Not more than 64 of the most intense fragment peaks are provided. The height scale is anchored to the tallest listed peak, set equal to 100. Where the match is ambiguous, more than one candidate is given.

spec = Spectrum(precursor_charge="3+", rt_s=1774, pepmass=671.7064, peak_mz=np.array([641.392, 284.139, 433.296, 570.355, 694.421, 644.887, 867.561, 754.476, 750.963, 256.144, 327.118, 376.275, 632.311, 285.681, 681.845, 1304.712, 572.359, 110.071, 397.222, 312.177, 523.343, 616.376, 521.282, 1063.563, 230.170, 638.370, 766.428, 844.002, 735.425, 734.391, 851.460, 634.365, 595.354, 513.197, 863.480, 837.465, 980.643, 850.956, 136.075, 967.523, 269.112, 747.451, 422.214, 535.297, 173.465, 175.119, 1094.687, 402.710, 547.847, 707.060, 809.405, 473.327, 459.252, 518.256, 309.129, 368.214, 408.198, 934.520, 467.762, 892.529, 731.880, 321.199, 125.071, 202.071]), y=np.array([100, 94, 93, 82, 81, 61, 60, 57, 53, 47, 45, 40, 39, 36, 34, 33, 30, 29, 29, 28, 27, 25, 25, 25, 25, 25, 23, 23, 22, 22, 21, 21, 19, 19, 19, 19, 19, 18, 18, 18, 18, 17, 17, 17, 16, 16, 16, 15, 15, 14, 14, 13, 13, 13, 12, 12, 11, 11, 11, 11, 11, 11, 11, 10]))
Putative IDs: {"[+229.1629]-TIAGYQAELAQDFK[+229.1629]": "90%"}
Mods: a TMT 6/10/11-plex tag on the N-terminus and a TMT 6/10/11-plex tag on K14 | Elemental formula: C86[13C]8H147N19[15N]2O27 | Backbone bonds with an ion: 10 of 13 | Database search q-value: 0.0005 | From protein: Structural maintenance of chromosomes protein (CTHT_0026200, G0S6B9) | Protein's organism: Chaetomium thermophilum | Residues the ladder does not order: T1-G4
Ion assignments: 376.275 (y1+), 523.343 (y2+), 638.370 (y3+), 766.428 (y4+), 837.465 (y5+), 572.359 (b4+), 735.425 (b5+), 863.480 (b6+), 934.520 (b7+), 1063.563 (b8+), 136.075 (immonium Y), 230.170 (whole tag)

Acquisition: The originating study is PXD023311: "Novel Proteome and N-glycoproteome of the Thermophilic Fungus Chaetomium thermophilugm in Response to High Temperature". The sample under study is from Thermochaetoides thermophila. The sample: strain: CGMCC 3.17990; material: mycelium; medium: CCM medium; time: 3 days growth; temperature: 30, 50 and 55 °C mixed in one TMT set; fraction: 2. Digestion: trypsin. For these measurements the instrument was Q Exactive Plus and fragmentation was done by HCD.